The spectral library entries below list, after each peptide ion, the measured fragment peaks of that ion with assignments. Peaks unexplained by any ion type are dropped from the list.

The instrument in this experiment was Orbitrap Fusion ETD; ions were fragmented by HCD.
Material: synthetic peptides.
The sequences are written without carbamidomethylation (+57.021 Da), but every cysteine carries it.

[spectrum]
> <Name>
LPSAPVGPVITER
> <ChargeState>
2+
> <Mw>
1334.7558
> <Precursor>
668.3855
  167.081, 2.6 "int. PS-H2O"
  175.118, 10.0 "y1"
  183.149, 14.9 "a2"
  185.092, 5.9 "int. PS"
  197.129, 3.2 "int. PV"
  211.144, 11.0 "b2"
  238.118, 12.6 "int. PSA-H2O"
  256.129, 17.5 "int. PSA"
  280.167, 3.3 "b3-H2O"
  298.176, 12.1 "b3"
  341.218, 17.0 "a4"
  351.204, 17.6 "b4-H2O"
  369.214, 23.8 "b4"
  484.283, 30.4 "y9++"
  519.799, 13.4 "y10++"
  611.844, 27.9 "y12++"
  659.372, 4.1 "prec-H2O++"
  714.410, 12.8 "y6"
  771.437, 29.9 "y7"
  870.499, 5.0 "y8"
  967.558, 100.0 "y9"
  1038.597, 5.6 "y10"
  1125.616, 28.1 "y11"
Posterior probability: 0.99

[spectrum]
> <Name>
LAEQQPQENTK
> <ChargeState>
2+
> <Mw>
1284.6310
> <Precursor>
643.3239
  101.071, 3.7 "immonium Q"
  157.133, 14.6 "a2"
  185.128, 26.8 "b2"
  257.124, 6.7 "int. QQ"
  314.170, 7.5 "b3"
  329.147, 5.1 "int. AEQ"
  362.205, 5.5 "y3"
  442.230, 6.3 "b4"
  491.244, 5.8 "y4"
  570.289, 5.8 "b5"
  634.797, 5.7 "prec-NH3++"
  716.355, 100.0 "y6"
  826.390, 6.4 "y7-H2O"
  827.389, 17.3 "y7-NH3"
  844.414, 7.0 "y7"
  955.445, 7.2 "y8-NH3"
  1101.504, 7.7 "y9"
Posterior probability: 0.99

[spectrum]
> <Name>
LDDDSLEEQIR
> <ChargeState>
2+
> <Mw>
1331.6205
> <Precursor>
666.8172
  175.118, 27.2 "y1"
  201.124, 41.4 "a2"
  229.118, 44.8 "b2"
  288.203, 11.7 "y2"
  344.146, 28.6 "b3"
  416.262, 13.1 "y3"
  459.173, 9.8 "b4"
  528.197, 9.4 "b5-H2O"
  545.305, 46.2 "y4"
  546.211, 10.8 "b5"
  674.346, 100.0 "y5"
  787.432, 60.4 "y6"
  874.463, 65.1 "y7"
  989.486, 31.7 "y8"
  1104.517, 86.4 "y9"
  1201.532, 8.1 "y10-H2O"
  1219.542, 52.2 "y10"
Posterior probability: 0.99